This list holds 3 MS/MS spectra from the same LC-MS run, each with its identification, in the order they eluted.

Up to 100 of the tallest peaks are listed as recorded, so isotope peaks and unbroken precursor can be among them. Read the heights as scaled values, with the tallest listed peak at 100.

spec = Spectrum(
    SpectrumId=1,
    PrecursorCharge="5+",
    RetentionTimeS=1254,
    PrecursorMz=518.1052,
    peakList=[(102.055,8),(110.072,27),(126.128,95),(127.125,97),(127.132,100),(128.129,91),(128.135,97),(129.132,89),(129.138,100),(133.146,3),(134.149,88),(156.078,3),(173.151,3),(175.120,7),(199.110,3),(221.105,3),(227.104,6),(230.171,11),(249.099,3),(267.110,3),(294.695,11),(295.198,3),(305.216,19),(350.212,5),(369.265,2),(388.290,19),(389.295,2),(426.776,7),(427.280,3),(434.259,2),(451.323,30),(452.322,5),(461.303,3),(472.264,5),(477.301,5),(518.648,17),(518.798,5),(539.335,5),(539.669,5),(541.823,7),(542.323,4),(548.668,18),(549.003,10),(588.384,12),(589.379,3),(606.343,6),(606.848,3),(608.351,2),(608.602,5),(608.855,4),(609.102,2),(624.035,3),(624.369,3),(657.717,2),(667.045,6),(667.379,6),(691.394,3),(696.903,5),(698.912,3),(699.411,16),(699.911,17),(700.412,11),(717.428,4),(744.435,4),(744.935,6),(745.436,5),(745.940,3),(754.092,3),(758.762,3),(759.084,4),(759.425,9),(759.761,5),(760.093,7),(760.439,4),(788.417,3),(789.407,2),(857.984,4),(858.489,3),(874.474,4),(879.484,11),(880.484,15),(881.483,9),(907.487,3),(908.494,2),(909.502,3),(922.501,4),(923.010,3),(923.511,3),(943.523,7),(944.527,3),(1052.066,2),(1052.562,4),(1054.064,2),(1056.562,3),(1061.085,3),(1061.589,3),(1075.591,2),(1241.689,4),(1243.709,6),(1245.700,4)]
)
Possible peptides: {"[+304.2071]-K[+304.2071]DTEEK[+304.2071]PEEHK[+304.2071]": "99%"}
Mods: a TMTpro tag on the N-terminus, a TMTpro tag on K1, a TMTpro tag on K6 and a TMTpro tag on K11
Precursor error: +3.4 ppm
Bond coverage: 9 of 10
Protein: Centriole, cilia and spindle-associated protein (Ccsap, Q8QZT2)
Order not shown by the fragments: P7-E8
Peak identities: 451.323 y1 | 588.384 y2 | 294.695 y2^2 | 717.428 y3 | 943.523 y5 | 472.264 y5^2 | 369.265 b1^2 | 426.776 b2^2 | 477.301 b3^2 | 541.823 b4^2 | 606.343 b5^2 | 548.668 b6^3 | 624.035 b8^3 | 667.045 b9^3 | 699.411 y3-H2O | 350.212 y3-H2O^2 | 744.435 y7-NH3^2 | 691.394 internal EEK[+304.2071] | 102.055 imm(E) | 110.072 imm(H) | 305.216 tag ion | 126.128 tag reporter | 127.125 tag reporter | 127.132 tag reporter | 128.129 tag reporter | 128.135 tag reporter | 129.132 tag reporter | 129.138 tag reporter | 133.146 tag reporter | 134.149 tag reporter | 295.198 y2^2 isotope | 427.280 b2^2 isotope | 452.322 y1 isotope | 542.323 b4^2 isotope | 549.003 b6^3 isotope | 606.848 b5^2 isotope | 624.369 b8^3 isotope | 667.379 b9^3 isotope | 700.412 y3-H2O isotope | 744.935 y7-NH3^2 isotope | 745.436 y7-NH3^2 2nd isotope | 745.940 y7-NH3^2 3rd isotope | 944.527 y5 isotope

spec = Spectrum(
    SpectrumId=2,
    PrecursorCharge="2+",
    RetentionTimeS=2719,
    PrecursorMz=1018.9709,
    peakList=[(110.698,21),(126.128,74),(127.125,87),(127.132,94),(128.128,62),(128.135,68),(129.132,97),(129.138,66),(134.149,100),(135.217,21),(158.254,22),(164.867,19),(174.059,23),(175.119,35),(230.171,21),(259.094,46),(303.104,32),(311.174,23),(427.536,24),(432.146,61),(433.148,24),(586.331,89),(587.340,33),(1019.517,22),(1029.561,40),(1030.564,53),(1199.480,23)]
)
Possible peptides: {"[+42.0106]-MEEMSGDSVVSSAVPAAATR": "90%"}
Mods: acetylation on the N-terminus
Precursor error: +4.0 ppm
Bond coverage: 6 of 19
Protein: BTB/POZ domain-containing adapter for CUL3-mediated RhoA degradation protein 3 (Kctd10, Q922M3)
Order not shown by the fragments: M4-V9, V10-V14, P15-T19
Peak identities: 175.119 y1 | 586.331 y6 | 1029.561 y11 | 174.059 b1 | 303.104 b2 | 432.146 b3 | 259.094 internal EE | 311.174 internal PAAA | 126.128 tag reporter | 127.125 tag reporter | 127.132 tag reporter | 128.128 tag reporter | 128.135 tag reporter | 129.132 tag reporter | 129.138 tag reporter | 134.149 tag reporter | 433.148 b3 isotope | 587.340 y6 isotope

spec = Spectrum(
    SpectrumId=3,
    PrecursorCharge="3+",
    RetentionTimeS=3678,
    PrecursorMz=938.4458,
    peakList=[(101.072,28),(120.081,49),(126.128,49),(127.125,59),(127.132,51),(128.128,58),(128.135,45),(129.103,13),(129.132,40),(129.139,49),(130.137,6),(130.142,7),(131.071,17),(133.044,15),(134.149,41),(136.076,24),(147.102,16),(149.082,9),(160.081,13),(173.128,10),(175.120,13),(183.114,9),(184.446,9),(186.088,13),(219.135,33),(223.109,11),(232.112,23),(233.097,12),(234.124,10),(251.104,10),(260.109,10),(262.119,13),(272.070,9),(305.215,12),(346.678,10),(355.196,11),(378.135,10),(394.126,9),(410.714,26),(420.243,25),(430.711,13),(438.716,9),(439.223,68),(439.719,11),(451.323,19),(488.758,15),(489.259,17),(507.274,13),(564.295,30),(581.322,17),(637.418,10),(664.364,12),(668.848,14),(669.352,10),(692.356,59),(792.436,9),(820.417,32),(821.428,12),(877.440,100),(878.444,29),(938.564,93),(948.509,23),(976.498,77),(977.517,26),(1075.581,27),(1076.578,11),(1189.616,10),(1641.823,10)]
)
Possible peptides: {"[+304.2071]-DSGQQGVVNFSYDDFIQC[+57.0215]VMTV": "90%"}
Mods: a TMTpro tag on the N-terminus and carbamidomethylation on C18
Precursor error: +5.2 ppm
Bond coverage: 10 of 21
Protein: Sorcin (Sri, Q6P069)
Order not shown by the fragments: F10-M20, T21-V22
Peak identities: 219.135 y2 | 420.243 b1 | 507.274 b2 | 564.295 b3 | 692.356 b4 | 820.417 b5 | 877.440 b6 | 976.498 b7 | 1075.581 b8 | 1189.616 b9 | 489.259 b2-H2O | 664.364 a4 | 948.509 a7 | 186.088 internal GQ | 223.109 internal SY-CO | 232.112 internal C[+57.0215]V-CO | 233.097 internal MT | 234.124 internal NF-CO | 251.104 internal SY | 260.109 internal C[+57.0215]V | 262.119 internal NF | 394.126 internal YDD | 101.072 imm(Q) | 120.081 imm(F) | 133.044 imm(C(cam)) | 136.076 imm(Y) | 305.215 tag ion | 126.128 tag reporter | 127.125 tag reporter | 127.132 tag reporter | 128.128 tag reporter | 128.135 tag reporter | 129.132 tag reporter | 129.139 tag reporter | 130.137 tag reporter | 130.142 tag reporter | 134.149 tag reporter | 821.428 b5 isotope | 878.444 b6 isotope | 1076.578 b8 isotope

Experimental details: Sample from Mus musculus. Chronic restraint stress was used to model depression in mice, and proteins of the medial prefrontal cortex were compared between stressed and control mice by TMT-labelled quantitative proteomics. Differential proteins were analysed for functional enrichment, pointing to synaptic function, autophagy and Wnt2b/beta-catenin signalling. Sample conditions: material: medial prefrontal cortex. Cleavage enzyme: trypsin. Acquisition was done on Orbitrap Fusion Lumos.